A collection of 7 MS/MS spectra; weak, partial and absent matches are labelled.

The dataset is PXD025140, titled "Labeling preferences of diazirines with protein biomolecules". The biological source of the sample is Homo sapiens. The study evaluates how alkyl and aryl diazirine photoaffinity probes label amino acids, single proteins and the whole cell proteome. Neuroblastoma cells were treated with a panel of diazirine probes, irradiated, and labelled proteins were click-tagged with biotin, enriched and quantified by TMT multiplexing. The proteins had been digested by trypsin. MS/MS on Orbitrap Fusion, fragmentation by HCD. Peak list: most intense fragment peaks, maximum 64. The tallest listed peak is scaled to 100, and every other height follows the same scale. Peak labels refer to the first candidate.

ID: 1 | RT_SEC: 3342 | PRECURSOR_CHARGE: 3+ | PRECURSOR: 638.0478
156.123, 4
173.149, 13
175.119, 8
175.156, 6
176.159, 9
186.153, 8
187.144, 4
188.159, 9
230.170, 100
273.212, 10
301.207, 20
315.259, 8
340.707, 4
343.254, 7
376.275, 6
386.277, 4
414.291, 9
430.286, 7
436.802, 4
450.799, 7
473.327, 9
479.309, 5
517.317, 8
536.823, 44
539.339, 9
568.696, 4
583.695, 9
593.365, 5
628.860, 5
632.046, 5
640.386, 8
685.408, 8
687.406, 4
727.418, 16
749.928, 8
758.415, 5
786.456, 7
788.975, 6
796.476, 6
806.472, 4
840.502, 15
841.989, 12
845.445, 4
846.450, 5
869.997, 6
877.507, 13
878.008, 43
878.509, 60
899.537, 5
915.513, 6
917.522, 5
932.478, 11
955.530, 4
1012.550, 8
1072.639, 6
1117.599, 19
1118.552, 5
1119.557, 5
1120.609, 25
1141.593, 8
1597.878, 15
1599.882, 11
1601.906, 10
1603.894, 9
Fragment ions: y1 +R 175.12 | y9 1012.55 | y10++ +K[TMT6plex] 685.41 | b4 899.54 | y12-H2O++ 788.98 | prec-NH3+++ 632.05 | intact tag 230.17
Candidate sequences:
  [TMT6plex]-SQPK[TMT6plex]AQNPARLSR with an M+1 precursor	75%

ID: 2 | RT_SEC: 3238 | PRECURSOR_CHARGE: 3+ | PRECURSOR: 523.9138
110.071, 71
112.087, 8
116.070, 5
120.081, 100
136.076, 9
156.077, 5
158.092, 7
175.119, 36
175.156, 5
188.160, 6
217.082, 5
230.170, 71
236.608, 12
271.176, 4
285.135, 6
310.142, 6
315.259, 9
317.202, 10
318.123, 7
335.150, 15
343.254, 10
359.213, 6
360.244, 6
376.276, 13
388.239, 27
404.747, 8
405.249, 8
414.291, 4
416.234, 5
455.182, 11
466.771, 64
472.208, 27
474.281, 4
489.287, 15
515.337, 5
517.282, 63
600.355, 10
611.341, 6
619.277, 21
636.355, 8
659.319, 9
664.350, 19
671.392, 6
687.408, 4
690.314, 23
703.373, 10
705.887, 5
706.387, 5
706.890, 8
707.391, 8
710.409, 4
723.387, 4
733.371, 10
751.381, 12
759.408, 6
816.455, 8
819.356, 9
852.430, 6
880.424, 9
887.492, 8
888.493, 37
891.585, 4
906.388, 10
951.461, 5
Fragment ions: y1 +R 175.12 | y2 +C[Carbamidomethyl] 335.15 | y3 +H 472.21 | y3++ 236.61 | y4 +F 619.28 | y4++ 310.14 | y5 +A 690.31 | y6 +E 819.36 | y7 +S 906.39 | b1 +[TMT6plex]-S 317.20 | b2 +A 388.24 | b3 +E 517.28 | b4 +F 664.35 | b5 +S 751.38 | b6 +E 880.42 | b7 +A 951.46 | y1-NH3 158.09 | y2-NH3 318.12 | y3-NH3 455.18 | b5-H2O 733.37 | a2 360.24 | a3 489.29 | a4 636.36 | a5 723.39 | a6 852.43 | internal SE 217.08 | internal FH 285.14 | H immonium 110.07 | R-NH3 immonium 112.09 | F immonium 120.08 | intact tag 230.17
Candidate sequences:
  [TMT6plex]-SAEFSEAFHC[Carbamidomethyl]R	99%
Molecular formula: C65[13C]4H101N18[15N]O21S
Stretches of unproven order: none

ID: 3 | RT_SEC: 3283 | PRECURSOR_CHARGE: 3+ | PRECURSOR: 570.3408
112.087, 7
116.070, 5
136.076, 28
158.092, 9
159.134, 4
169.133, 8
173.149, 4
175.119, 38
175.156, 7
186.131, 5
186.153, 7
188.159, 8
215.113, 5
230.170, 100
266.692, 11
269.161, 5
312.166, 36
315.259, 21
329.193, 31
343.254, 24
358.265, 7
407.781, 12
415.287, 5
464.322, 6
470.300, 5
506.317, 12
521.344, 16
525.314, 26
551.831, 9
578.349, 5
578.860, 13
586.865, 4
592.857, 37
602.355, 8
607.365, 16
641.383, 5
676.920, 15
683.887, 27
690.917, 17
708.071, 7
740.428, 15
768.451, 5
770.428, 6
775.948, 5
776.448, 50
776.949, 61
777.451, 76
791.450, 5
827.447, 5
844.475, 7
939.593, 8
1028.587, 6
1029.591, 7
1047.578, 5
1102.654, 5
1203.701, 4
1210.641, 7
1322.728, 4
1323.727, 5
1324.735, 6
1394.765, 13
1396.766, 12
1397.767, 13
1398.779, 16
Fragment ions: y1 +R 175.12 | y3 +PG 329.19 | y5 +PV 525.31 | y7 +GK[TMT6plex] 939.59 | y7++ 470.30 | y8 +Y 1102.65 | y8++ 551.83 | y9 +T 1203.70 | y9++ 602.36 | y10++ +Y 683.89 | b1 +[TMT6plex]-L 343.25 | b2 +Y 506.32 | b3 +T 607.37 | b4 +Y 770.43 | b5 +G 827.45 | b6++ +K[TMT6plex] 592.86 | b7++ +P 641.38 | b8++ +V 690.92 | y1-NH3 158.09 | y2-NH3 215.11 | y3-NH3 312.17 | a1 315.26 | internal YGK[TMT6plex] 578.35 | R-NH3 immonium 112.09 | Y immonium 136.08 | intact tag 230.17
Candidate sequences:
  [TMT6plex]-LYTYGK[TMT6plex]PVPGR	99%
Molecular formula: C75[13C]8H131N17[15N]2O19
Stretches of unproven order: P9-G10

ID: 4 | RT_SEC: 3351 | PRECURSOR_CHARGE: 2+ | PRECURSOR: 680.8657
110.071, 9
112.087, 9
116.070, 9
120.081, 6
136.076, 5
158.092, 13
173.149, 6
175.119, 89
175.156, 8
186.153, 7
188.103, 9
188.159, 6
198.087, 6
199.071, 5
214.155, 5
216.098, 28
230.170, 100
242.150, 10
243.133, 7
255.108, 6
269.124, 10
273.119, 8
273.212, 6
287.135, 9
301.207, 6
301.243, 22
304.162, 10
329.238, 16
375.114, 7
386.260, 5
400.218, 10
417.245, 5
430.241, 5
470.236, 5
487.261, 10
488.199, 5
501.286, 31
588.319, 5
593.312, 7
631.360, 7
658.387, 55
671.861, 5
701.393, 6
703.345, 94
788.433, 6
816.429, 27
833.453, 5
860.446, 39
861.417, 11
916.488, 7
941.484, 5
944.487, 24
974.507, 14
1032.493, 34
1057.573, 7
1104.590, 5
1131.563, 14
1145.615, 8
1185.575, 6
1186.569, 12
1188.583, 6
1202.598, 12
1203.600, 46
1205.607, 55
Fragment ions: y1 +R 175.12 | y2 +E 304.16 | y3 +L 417.25 | y5 +LQ 658.39 | y7 +SD 860.45 | y9 +GD 1032.49 | b1 +[TMT6plex]-V 329.24 | b2 +G 386.26 | b3 +D 501.29 | b4 +S 588.32 | b5 +D 703.35 | b6 +L 816.43 | b7 +Q 944.49 | b8 +L 1057.57 | y1-NH3 158.09 | y2-NH3 287.14 | y3-NH3 400.22 | a1 301.24 | a6 788.43 | a7 916.49 | prec-H2O++ 671.86 | internal LQ-CO 214.16 | internal LQ 242.15 | internal LE 243.13 | internal GDSD 375.11 | R-NH3 immonium 112.09 | intact tag 230.17
Candidate sequences:
  [TMT6plex]-VGDSDLQLER	99%
Molecular formula: C54[13C]4H98N15[15N]O21
Stretches of unproven order: none

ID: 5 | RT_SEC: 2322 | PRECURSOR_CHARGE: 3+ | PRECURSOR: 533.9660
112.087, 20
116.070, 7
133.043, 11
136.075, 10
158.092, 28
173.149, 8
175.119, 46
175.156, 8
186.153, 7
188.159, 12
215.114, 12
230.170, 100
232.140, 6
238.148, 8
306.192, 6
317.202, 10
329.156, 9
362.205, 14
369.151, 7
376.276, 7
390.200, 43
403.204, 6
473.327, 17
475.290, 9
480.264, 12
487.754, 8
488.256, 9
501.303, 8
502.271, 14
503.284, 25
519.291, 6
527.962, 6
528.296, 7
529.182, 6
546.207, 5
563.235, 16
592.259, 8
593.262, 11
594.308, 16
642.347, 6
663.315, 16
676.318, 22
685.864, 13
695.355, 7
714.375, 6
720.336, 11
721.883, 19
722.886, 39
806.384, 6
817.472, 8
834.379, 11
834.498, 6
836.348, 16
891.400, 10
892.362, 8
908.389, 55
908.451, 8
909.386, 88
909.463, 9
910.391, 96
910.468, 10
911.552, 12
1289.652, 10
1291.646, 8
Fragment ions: y1 +R 175.12 | y5 834.50 | y9++ 642.35 | b1 +[TMT6plex]-S 317.20 | b2 +Y 480.26 | b3 +N 594.31 | b4 +T 695.36 | y1-NH3 158.09 | y5-NH3 817.47 | prec-H2O+++ 527.96 | R-NH3 immonium 112.09 | Y immonium 136.08 | intact tag 230.17 | prec-H2O+++ isotope 528.30
Candidate sequences:
  [TMT6plex]-SYNTASNK[TMT6plex]TR	99%
Molecular formula: C62[13C]8H116N18[15N]2O22
Stretches of unproven order: S6-T9

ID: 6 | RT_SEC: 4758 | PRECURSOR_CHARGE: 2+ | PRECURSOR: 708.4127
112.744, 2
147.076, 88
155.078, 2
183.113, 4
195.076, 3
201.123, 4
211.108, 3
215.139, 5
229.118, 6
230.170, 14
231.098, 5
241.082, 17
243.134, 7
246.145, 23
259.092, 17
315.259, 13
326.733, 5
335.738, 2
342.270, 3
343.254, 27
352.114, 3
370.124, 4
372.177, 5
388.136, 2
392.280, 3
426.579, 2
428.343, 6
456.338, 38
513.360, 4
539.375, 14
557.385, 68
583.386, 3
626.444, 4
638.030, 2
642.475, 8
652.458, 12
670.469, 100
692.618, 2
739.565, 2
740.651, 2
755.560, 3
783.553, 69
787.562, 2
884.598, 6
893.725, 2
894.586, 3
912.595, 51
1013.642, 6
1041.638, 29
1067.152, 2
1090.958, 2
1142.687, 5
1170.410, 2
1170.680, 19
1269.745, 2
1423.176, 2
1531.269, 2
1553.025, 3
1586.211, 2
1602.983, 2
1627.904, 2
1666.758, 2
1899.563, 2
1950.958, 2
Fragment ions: y1 +Q 147.08 | y2 +V 246.15 | b1 +[TMT6plex]-I 343.25 | b2 +I 456.34 | b3 +T 557.39 | b4 +I 670.47 | b5 +L 783.55 | b6 +E 912.60 | b7 +E 1041.64 | b8 +E 1170.68 | b9 +V 1269.75 | y2-NH3 229.12 | b3-H2O 539.38 | b4-H2O 652.46 | b6-H2O 894.59 | a1 315.26 | a2 428.34 | a4 642.48 | a5 755.56 | a6 884.60 | a7 1013.64 | a8 1142.69 | internal IT 215.14 | internal EE-CO 231.10 | internal EE-H2O 241.08 | internal LE 243.13 | internal EE 259.09 | internal EEE-H2O 370.12 | internal LEE 372.18 | internal EEE 388.14 | intact tag 230.17
Candidate sequences:
  [TMT6plex]-IITILEEEVQ	99%
Molecular formula: C61[13C]4H111N12[15N]O21
Stretches of unproven order: none

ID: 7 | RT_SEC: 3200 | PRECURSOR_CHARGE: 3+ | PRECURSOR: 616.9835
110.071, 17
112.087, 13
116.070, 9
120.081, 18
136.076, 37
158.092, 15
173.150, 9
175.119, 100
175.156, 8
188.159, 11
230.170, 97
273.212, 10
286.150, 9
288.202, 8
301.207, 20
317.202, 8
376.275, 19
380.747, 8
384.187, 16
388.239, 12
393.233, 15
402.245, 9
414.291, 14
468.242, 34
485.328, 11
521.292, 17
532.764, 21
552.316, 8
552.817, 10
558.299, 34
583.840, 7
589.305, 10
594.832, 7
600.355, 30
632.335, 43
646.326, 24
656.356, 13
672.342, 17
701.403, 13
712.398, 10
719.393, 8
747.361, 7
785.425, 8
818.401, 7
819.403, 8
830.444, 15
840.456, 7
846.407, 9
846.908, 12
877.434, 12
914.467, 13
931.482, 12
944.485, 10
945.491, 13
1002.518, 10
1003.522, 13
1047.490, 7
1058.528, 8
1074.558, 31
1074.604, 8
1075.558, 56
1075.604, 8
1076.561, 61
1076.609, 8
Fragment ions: y1 +R 175.12 | y5 558.30 | y6 +N 672.34 | y7 +L 785.43 | y8 +E 914.47 | b2 +[TMT6plex]-TG 388.24 | b6++ 468.24 | b7++ +E 532.76 | b8++ +L 589.31 | b9++ +N 646.33 | y1-NH3 158.09 | y2-NH3 286.15 | b4-NH3 656.36 | b7-NH3 1047.49 | internal PSAQ 384.19 | R-NH3 immonium 112.09 | F immonium 120.08 | intact tag 230.17
Candidate sequences:
  [TMT6plex]-TGREFDELNPSAQR	90%
Molecular formula: C75[13C]4H126N23[15N]O27
Stretches of unproven order: T1-G2, R3-D6, P10-Q13